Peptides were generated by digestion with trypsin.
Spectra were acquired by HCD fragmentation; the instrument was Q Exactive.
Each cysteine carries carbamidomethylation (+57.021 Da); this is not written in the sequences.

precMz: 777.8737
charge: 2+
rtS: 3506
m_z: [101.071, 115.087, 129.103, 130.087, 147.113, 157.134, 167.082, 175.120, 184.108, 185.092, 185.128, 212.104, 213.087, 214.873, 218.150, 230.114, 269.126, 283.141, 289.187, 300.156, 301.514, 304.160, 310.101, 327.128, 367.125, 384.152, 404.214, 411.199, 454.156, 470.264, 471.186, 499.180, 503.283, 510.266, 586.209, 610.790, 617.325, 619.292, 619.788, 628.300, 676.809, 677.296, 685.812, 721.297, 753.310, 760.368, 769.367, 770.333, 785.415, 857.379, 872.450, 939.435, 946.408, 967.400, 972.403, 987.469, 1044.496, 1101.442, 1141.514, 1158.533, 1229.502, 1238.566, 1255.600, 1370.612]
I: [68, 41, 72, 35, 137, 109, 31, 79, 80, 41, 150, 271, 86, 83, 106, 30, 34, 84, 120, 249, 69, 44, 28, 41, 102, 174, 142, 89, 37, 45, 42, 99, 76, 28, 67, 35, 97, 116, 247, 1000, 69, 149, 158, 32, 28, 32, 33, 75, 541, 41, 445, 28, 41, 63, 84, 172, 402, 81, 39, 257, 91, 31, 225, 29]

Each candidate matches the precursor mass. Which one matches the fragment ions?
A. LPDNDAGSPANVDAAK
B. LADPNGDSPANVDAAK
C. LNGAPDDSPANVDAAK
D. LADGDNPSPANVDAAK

Option: B; peptide: LADPNGDSPANVDAAK. Matching b and y ions: 9 for A, 18 for B, 10 for C and 15 for D.

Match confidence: secure, 99%
Matched peaks:
147.11  y1+
218.15  y2+
289.19  y3+
404.21  y4+
503.28  y5+
617.33  y6+
785.42  y8+
872.45  y9+
987.47  y10+
1044.50  y11+
1158.53  y12+
1255.60  y13+
628.30  y13++
1370.61  y14+
685.81  y14++
185.13  b2+
300.16  b3+
770.33  b8+
129.10  y1-H2O+
130.09  y1-NH3+
1141.51  y12-NH3+
1238.57  y13-NH3+
619.29  y13-H2O++
619.79  y13-NH3++
676.81  y14-H2O++
677.30  y14-NH3++
753.31  b8-NH3+
157.13  a2+
769.37  precursor-NH3++
167.08  internal SP-H2O
184.11  internal PN-CO
185.09  internal SP
212.10  internal PN
213.09  internal DP
269.13  internal PNG
283.14  internal PAN
327.13  internal DPN
384.15  internal DPNG
471.19  internal PNGDS